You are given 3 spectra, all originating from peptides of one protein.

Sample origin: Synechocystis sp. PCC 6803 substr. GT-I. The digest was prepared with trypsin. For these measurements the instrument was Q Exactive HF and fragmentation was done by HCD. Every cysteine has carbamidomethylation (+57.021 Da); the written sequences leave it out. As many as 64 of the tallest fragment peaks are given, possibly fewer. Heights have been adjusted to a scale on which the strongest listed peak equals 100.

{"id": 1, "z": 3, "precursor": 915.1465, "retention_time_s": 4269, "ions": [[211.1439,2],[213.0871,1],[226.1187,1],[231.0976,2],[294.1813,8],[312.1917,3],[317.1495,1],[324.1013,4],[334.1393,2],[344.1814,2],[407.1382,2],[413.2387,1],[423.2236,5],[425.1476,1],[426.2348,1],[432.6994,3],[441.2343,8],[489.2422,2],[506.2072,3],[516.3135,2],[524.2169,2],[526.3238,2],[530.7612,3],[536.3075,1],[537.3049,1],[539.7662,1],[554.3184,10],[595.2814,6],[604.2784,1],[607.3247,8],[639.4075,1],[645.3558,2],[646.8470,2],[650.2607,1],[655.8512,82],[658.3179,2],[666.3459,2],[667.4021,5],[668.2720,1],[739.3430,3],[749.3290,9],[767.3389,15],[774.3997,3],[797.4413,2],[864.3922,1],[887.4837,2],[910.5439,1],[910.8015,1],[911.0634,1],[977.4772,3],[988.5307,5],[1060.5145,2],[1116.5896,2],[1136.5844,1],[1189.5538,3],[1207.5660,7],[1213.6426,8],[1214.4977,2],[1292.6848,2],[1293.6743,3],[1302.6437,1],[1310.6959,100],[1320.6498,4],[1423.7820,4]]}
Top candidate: YCTVSGVPITELIPPQTIEELVER, 0.99
Annotated peaks:
516.3135 y4
645.3558 y5 +E
774.3997 y6 +E
887.4837 y7 +I
988.5307 y8 +T
1116.5896 y9 +Q
1213.6426 y10 +P
607.3247 y10 2+
1310.6959 y11 +P
655.8512 y11 2+
1423.7820 y12 +I
324.1013 b2 +YC
425.1476 b3 +T
524.2169 b4 +V
668.2720 b6 +SG
767.3389 b7 +V
864.3922 b8 +P
977.4772 b9 +I
1207.5660 b11 +TE
1320.6498 b12 +L
1292.6848 y11-H2O
1293.6743 y11-NH3
646.8470 y11-H2O 2+
407.1382 b3-H2O
506.2072 b4-H2O
650.2607 b6-H2O
749.3290 b7-H2O
1060.5145 b10-H2O
1189.5538 b11-H2O
1302.6437 b12-H2O
739.3430 a7
211.1439 PI internal
213.0871 TE-H2O internal
226.1187 PQ internal
231.0976 TE internal
294.1813 PIT-H2O internal
312.1917 PIT internal
344.1814 ITE internal
441.2343 PITE internal
537.3049 PPQTI internal
554.3184 PITEL internal
666.3459 PPQTIE internal
667.4021 PITELI internal

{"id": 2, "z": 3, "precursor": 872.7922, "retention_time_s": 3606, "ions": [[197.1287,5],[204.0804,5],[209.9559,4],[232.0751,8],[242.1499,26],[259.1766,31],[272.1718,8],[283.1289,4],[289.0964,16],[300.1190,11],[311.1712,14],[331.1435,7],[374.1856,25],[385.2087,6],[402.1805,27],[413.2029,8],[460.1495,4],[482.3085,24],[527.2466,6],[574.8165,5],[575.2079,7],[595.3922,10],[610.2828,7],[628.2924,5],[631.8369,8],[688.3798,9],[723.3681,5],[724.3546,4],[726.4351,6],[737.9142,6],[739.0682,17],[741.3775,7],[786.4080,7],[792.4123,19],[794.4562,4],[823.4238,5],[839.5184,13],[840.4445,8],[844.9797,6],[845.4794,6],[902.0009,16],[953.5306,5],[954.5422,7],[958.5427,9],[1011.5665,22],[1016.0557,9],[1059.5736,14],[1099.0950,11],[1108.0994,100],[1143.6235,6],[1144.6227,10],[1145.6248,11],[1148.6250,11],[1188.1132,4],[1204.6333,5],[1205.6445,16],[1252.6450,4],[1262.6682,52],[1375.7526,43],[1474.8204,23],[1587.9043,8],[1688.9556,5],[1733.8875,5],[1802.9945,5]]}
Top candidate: LGACPSDINTLVLGGHGDLMLPLPR, 0.99
Annotated peaks:
272.1718 y2 +PR
482.3085 y4 +PL
595.3922 y5 +L
726.4351 y6 +M
839.5184 y7 +L
954.5422 y8 +D
1011.5665 y9 +G
1148.6250 y10 +H
574.8165 y10 2+
1205.6445 y11 +G
1262.6682 y12 +G
631.8369 y12 2+
1375.7526 y13 +L
688.3798 y13 2+
1474.8204 y14 +V
737.9142 y14 2+
1587.9043 y15 +L
794.4562 y15 2+
1688.9556 y16 +T
844.9797 y16 2+
1802.9945 y17 +N
902.0009 y17 2+
958.5427 y18 2+ +I
1016.0557 y19 2+ +D
1059.5736 y20 2+ +S
1108.0994 y21 2+ +P
1188.1132 y22 2+ +C
792.4123 y22 3+
242.1499 b3 +LGA
402.1805 b4 +C
1099.0950 y21-H2O 2+
374.1856 a4
204.0804 AC-CO internal
232.0751 AC internal
289.0964 GAC internal
300.1190 PSD internal
413.2029 PSDI internal
460.1495 CPSD internal
527.2466 PSDIN internal
628.2924 PSDINT internal
845.4794 y16 2+ 13C

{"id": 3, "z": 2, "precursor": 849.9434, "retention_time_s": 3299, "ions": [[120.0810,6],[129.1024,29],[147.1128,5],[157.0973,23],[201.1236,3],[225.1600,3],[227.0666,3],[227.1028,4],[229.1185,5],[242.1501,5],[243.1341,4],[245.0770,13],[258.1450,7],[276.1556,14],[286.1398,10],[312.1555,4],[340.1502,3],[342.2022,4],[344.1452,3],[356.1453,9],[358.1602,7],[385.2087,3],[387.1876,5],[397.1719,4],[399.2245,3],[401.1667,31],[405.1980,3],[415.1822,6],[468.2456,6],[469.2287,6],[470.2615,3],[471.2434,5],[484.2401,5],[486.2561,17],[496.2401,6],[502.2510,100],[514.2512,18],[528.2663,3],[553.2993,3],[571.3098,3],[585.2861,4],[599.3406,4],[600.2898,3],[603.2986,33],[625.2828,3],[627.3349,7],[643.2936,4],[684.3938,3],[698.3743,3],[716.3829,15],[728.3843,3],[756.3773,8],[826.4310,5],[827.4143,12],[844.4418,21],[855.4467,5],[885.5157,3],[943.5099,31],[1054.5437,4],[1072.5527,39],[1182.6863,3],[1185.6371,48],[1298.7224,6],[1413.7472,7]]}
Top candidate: GVEDILEVQLTPEEK, 0.99
Annotated peaks:
147.1128 y1 +K
276.1556 y2 +E
405.1980 y3 +E
502.2510 y4 +P
603.2986 y5 +T
716.3829 y6 +L
844.4418 y7 +Q
943.5099 y8 +V
1072.5527 y9 +E
1185.6371 y10 +L
1298.7224 y11 +I
1413.7472 y12 +D
157.0973 b2 +GV
286.1398 b3 +E
401.1667 b4 +D
514.2512 b5 +I
627.3349 b6 +L
756.3773 b7 +E
855.4467 b8 +V
387.1876 y3-H2O
484.2401 y4-H2O
585.2861 y5-H2O
698.3743 y6-H2O
826.4310 y7-H2O
827.4143 y7-NH3
1054.5437 y9-H2O
528.2663 y9-NH3 2+
496.2401 b5-H2O
129.1024 a2
258.1450 a3
486.2561 a5
599.3406 a6
728.3843 a7
201.1236 VE-CO internal
227.0666 ED-H2O internal
227.1028 PE internal
229.1185 VE internal
242.1501 QL internal
243.1341 LE internal
245.0770 ED internal
340.1502 EDI-H2O internal
342.2022 DIL internal
344.1452 VED internal
356.1453 PEE internal
358.1602 EDI internal
470.2615 LEVQ internal
471.2434 EDIL internal

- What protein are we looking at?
  Malate dehydrogenase (mdh, Q55383).

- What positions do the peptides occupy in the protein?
  LGACPSDINTLVLGGHGDLMLPLPR (171-195), YCTVSGVPITELIPPQTIEELVER (196-219), GVEDILEVQLTPEEK (286-300).

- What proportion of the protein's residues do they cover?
  Covered: 64 of 324 residues = 20%.